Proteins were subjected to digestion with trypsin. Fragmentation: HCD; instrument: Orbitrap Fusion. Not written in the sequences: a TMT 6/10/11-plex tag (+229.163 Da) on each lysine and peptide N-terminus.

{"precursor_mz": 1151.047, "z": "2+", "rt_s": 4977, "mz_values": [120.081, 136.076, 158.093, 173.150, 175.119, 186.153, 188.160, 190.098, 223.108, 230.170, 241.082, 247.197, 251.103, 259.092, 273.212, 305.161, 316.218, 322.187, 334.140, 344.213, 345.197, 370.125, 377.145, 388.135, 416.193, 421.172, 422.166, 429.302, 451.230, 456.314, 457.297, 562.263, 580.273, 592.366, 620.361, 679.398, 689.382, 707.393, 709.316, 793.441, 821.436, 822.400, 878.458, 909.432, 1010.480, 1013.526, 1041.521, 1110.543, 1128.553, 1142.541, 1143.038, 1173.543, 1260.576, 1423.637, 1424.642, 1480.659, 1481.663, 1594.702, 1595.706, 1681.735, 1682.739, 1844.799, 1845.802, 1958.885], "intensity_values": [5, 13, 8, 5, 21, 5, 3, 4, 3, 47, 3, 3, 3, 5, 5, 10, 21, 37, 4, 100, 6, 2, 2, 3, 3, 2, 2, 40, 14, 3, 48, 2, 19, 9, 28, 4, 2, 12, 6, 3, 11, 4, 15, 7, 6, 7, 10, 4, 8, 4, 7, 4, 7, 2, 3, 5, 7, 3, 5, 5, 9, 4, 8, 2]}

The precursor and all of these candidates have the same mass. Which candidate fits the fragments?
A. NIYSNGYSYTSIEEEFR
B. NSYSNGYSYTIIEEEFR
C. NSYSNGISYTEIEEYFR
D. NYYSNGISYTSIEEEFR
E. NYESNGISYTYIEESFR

Select A (NIYSNGYSYTSIEEEFR). Matched fragment ions of the b and y series: 23 for A, 7 for B, 3 for C, 13 for D and 3 for E.

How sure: high
Ions assigned: 120.081: F immonium, 136.076: Y immonium, 158.093: y1-NH3, 175.119: y1, 223.108: internal YS-CO, 230.170: tag ion, 241.082: internal EE-H2O, 251.103: internal YS, 259.092: internal EE, 305.161: y2-NH3, 316.218: a1, 322.187: y2, 344.213: b1, 370.125: internal EEE-H2O, 388.135: internal EEE, 422.166: internal YSNG, 429.302: a2, 451.230: y3, 457.297: b2, 562.263: y4-H2O, 580.273: y4, 592.366: a3, 620.361: b3, 679.398: a4, 689.382: b4-H2O, 707.393: b4, 709.316: y5, 793.441: a5, 821.436: b5, 822.400: y6, 878.458: b6, 909.432: y7, 1010.480: y8, 1013.526: a7, 1041.521: b7, 1110.543: b8-H2O, 1128.553: b8, 1142.541: prec-NH3++, 1143.038: prec-NH3++ isotope, 1173.543: y9, 1260.576: y10, 1423.637: y11, 1424.642: y11 isotope, 1480.659: y12, 1481.663: y12 isotope, 1594.702: y13, 1595.706: y13 isotope, 1681.735: y14, 1682.739: y14 isotope, 1844.799: y15, 1845.802: y15 isotope